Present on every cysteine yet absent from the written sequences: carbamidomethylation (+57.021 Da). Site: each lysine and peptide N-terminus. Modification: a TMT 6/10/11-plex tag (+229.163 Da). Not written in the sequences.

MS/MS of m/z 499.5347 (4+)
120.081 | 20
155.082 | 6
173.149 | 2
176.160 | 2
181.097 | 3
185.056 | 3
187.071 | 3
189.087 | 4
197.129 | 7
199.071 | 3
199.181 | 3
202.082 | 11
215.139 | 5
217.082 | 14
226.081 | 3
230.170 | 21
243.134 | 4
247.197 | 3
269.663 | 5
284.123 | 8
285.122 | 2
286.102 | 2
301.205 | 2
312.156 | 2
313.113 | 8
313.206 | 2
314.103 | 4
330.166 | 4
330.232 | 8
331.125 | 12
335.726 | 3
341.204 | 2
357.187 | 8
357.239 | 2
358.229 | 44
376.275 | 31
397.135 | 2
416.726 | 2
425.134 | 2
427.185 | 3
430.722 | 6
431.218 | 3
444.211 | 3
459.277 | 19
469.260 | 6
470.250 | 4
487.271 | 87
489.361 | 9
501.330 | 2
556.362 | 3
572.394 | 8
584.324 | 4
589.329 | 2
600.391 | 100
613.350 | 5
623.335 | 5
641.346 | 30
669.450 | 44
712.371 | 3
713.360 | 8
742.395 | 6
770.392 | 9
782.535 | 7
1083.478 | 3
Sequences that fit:
1) QEPGENSEILPT(-h2o)LK: probable
Formula: C83[13C]8H149N19[15N]2O28 | Explained intensity: 68% | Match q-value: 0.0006 | Species: Homo sapiens
Ion assignments:
376.275	y1
489.361	y2
572.394	y3
669.450	y4
782.535	y5
358.229	b1
487.271	b2
584.324	b3
641.346	b4
770.392	b5
469.260	b2-H2O
623.335	b4-H2O
1083.478	b8-NH3
330.232	a1
459.277	a2
613.350	a4
742.395	a5
155.082	int(PG)
181.097	int(PT(-h2o))
187.071	int(GE)
189.087	int(SE-CO)
197.129	int(T(-h2o)L)
199.071	int(SE-H2O)
202.082	int(NS)
215.139	int(EI-CO)
217.082	int(SE)
243.134	int(EI)
284.123	int(EPG)
312.156	int(SEI-H2O)
313.113	int(ENS-H2O)
330.166	int(SEI)
331.125	int(ENS)
444.211	int(NSEI)
230.170	tag ion

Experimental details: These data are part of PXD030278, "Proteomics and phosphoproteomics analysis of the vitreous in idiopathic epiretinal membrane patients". Sample source (organism): Homo sapiens. The protease here was trypsin. The mass spectrometer used was Orbitrap Exploris 480, with HCD as the fragmentation method.